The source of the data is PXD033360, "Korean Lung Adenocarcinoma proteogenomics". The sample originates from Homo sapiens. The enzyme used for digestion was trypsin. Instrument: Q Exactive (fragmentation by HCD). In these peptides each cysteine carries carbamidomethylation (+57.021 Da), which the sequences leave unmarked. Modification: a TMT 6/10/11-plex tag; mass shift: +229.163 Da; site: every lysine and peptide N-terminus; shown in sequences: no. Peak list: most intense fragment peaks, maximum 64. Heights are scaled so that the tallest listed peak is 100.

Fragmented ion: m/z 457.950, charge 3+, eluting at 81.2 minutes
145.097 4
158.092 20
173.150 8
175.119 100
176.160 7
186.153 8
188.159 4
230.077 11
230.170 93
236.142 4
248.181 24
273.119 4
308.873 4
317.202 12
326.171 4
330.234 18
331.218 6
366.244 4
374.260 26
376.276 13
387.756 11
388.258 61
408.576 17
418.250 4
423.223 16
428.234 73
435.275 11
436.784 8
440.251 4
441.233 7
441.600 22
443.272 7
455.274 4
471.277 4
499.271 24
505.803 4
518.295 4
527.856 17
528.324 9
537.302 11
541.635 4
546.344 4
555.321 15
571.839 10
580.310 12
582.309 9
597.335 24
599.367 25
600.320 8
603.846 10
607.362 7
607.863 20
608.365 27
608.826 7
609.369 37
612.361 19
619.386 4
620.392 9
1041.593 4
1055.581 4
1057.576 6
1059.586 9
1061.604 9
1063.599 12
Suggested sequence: STKPPLDR 98%
PTMs: only the fixed ones; Chemical formula: C55[13C]8H108N14[15N]2O17; Monoisotopic mass: 1370.8287 Da; Matched intensity: 40%; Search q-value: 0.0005; From protein: Lymphocyte cytosolic protein 2 (LCP2, Q13094); Protein positions: 238-245; Species: Homo sapiens; Order not fixed by the main ion series: P5-D7
Peaks accounted for: 175.119 is y1, 230.170 is tag ion, 388.258 is b3^2, 599.367 is b7^2, 597.335 is y5, 158.092 is y1-NH3, 423.223 is int(PPLD), 580.310 is y5-NH3, 317.202 is b1, 528.324 is y7^2, 436.784 is b4^2, 273.119 is y2-NH3, 418.250 is b2, 326.171 is int(PLD)